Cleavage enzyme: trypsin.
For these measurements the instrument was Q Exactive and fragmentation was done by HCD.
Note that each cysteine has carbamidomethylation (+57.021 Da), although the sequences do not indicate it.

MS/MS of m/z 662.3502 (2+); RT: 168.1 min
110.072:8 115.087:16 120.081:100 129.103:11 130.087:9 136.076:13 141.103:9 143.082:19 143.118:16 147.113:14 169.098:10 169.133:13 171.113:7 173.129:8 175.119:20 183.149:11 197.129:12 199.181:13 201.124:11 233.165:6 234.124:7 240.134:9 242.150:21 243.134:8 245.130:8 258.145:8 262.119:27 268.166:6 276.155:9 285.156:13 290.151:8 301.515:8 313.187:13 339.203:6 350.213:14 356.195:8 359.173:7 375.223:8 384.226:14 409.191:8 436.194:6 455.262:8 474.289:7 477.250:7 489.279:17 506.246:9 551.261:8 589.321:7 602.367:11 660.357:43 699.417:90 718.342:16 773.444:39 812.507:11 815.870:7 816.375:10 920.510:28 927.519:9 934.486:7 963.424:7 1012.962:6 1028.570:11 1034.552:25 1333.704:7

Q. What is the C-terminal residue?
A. K, that is, lysine.

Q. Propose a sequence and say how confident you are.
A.
1) AAFNFIADVVEK - high, 99%

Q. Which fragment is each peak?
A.
115.087 a2
120.081 immonium F
129.103 y1-18
130.087 y1-17
143.082 b2
147.113 y1
258.145 y2-18
276.155 y2
290.151 b3
375.223 y3
409.191 internal FNF
474.289 y4
551.261 b5
589.321 y5
660.357 y6
773.444 y7
920.510 y8
1034.552 y9

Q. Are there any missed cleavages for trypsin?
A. No missed sites.

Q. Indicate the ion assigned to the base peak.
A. That peak, m/z 120.081, is immonium F: the immonium ion of phenylalanine.